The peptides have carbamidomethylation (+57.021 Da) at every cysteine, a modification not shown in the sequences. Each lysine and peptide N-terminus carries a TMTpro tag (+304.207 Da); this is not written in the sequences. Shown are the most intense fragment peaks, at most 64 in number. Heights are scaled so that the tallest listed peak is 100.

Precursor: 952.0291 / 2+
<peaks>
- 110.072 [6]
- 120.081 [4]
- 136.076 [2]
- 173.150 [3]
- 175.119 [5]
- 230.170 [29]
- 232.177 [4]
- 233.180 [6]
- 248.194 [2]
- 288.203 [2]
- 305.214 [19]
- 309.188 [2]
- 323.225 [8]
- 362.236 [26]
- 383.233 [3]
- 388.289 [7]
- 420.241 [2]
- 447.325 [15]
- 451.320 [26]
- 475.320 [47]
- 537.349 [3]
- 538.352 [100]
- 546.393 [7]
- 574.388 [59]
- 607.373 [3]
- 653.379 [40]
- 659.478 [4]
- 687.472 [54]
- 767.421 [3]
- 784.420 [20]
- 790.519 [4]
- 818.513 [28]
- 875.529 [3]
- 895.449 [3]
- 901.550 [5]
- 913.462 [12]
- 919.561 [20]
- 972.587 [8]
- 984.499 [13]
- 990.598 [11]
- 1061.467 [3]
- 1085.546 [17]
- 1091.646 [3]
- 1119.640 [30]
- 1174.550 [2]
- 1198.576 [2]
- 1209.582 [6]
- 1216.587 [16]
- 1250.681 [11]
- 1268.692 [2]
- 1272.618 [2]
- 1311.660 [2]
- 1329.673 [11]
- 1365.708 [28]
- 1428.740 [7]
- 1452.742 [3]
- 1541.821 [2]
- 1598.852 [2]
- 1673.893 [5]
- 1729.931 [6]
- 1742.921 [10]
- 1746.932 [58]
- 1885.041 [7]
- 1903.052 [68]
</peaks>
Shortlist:
  GIVLMTAEMN(deam)SK	99%
Modified residues: deamidation on N10 | Elemental formula: C70[13C]14H145N15[15N]4O25S2 | Calculated monoisotopic mass: 1902.0452 Da | Mass error: -0.8 ppm | Backbone bonds with an ion: 11 of 11 | Protein: ATP synthase mitochondrial F1 complex assembly factor 1 (ATPAF1, A0A9F2R4A2) | Position in protein: 295-306 | Taxon: Python bivittatus
Annotation: cleaved tag 305.214, b1 362.236, a2 447.325, y1 451.320, b2 475.320, y2 538.352, a3 546.393, b3 574.388, y3 653.379, a4 659.478, b4 687.472, y4 784.420, a5 790.519, b5 818.513, y5-H2O 895.449, b6-H2O 901.550, y5 913.462, b6 919.561, b7-H2O 972.587, y6 984.499, b7 990.598, y7 1085.546, a8 1091.646, b8 1119.640, y8-H2O 1198.576, y8 1216.587, b9 1250.681, y9-H2O 1311.660, y9 1329.673, b10 1365.708, y10 1428.740, b11 1452.742, y11 1541.821, precursor 1903.052

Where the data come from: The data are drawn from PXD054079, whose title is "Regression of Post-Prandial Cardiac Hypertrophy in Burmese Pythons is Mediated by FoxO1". Taxon: Python bivittatus. Experimental condition: material: heart ventricle tissue; mixed: pooled feeding timepoints (TMT multiplex). Proteins were digested with trypsin. Instrument for these spectra: Q Exactive HF-X. The software merged each recognised isotope cluster into one peak at charge 1.